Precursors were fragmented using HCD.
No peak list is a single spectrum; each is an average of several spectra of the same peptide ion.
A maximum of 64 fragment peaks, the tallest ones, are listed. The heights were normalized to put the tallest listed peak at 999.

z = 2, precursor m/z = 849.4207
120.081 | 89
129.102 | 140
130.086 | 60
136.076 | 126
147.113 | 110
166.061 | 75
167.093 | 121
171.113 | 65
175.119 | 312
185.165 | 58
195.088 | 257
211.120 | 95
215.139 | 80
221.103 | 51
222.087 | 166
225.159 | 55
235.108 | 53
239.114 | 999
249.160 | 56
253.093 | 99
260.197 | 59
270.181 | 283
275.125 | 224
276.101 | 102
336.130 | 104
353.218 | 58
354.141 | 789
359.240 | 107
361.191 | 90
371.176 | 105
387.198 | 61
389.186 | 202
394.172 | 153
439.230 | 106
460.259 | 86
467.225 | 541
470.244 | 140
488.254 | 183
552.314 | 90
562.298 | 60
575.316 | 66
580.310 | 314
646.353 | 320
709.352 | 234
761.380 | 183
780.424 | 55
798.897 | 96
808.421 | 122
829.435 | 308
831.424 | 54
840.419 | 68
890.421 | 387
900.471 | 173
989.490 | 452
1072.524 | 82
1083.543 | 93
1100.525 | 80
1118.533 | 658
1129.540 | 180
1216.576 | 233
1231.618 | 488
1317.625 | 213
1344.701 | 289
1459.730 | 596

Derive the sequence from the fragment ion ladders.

Precursor m/z 849.4207, charge 2+, neutral mass 1696.827 Da.

y-ion ladder, read starting at the C-terminus, from H2O plus a proton (19.018):
y1 175.119: +156.101 = R
y3 359.240: +184.121 = possibly A + L/I (order not shown)
y5 575.316: +216.076 = possibly C + L/I, or D + T, or E + S (order not shown)
y6 646.353: +71.037 = A
y7 761.380: +115.027 = D
y8 890.421: +129.041 = E
y9 989.490: +99.069 = V
y10 1118.533: +129.043 = E
y11 1231.618: +113.085 = L/I
y12 1344.701: +113.083 = L/I
y13 1459.730: +115.029 = D
Mass difference, last y ion to MH+: 238.10 = possibly H + T (order not shown)

b ladder (N-terminus first), start = proton (1.007):
b2 239.114: +238.107 = possibly H + T (order not shown)
b3 354.141: +115.027 = D
b4 467.225: +113.084 = L/I
b5 580.310: +113.085 = L/I
b6 709.352: +129.042 = E
b7 808.421: +99.069 = V

From these steps alone: [238.107]DLLEVEDA[216.076][184.121]R. L is written for L/I.

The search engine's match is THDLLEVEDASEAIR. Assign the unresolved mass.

The gap of 238.107 is TH, calculated 238.107.
The gap of 216.076 is SE, calculated 216.075.
The gap of 184.121 is AI, calculated 184.121.
The whole peptide comes to 1696.827 Da, against 1696.827 measured.

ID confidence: 99%
Matched peaks:
mz,ion
175.119,y1
211.120,a2
221.103,b2-H2O
239.114,b2
253.093,internal-HD
336.130,b3-H2O
354.141,b3
359.240,y3
439.230,a4
467.225,b4
552.314,a5
562.298,b5-H2O
575.316,y5
580.310,b5
646.353,y6
709.352,b6
761.380,y7
780.424,a7
798.897,y14 2+
808.421,b7
840.419,parent-H2O 2+
890.421,y8
989.490,y9
1100.525,y10-H2O
1118.533,y10
1231.618,y11
1344.701,y12
1459.730,y13